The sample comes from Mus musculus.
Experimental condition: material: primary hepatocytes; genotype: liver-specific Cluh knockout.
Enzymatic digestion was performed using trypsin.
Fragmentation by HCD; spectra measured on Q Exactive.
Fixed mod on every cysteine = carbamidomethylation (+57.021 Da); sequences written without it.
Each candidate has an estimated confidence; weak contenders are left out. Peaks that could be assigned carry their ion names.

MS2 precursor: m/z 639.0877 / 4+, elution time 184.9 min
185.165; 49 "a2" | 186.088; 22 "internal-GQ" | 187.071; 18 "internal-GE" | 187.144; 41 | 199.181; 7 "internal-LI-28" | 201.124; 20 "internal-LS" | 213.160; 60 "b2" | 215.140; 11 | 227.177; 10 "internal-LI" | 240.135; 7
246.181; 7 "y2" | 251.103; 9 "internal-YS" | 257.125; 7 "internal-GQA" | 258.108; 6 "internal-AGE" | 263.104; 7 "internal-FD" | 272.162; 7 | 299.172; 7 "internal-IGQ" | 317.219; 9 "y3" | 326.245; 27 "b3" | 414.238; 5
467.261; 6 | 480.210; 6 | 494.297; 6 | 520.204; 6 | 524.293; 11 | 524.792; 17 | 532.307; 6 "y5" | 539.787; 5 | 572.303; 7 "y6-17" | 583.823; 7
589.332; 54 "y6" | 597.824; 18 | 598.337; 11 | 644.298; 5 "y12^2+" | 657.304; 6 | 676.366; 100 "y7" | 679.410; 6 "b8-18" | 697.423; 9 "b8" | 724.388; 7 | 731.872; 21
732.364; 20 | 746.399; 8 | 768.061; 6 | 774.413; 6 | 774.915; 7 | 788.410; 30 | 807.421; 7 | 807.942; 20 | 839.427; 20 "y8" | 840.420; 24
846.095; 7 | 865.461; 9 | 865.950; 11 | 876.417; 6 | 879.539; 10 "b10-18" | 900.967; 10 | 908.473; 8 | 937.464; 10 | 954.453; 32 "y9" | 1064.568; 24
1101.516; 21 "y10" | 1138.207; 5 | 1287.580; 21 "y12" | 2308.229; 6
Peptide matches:
#1 VLILGSGGLSIGQAGEFDYSGSQAVK	high, 90%
PTMs: none
Calculated mass: 2552.3122 Da
Share of listed intensity explained: 57%
Bonds covered: 12 of 25
Protein match: Carbamoyl-phosphate synthase [ammonia], mitochondrial (Cps1, Q8C196)
Organism: Mus musculus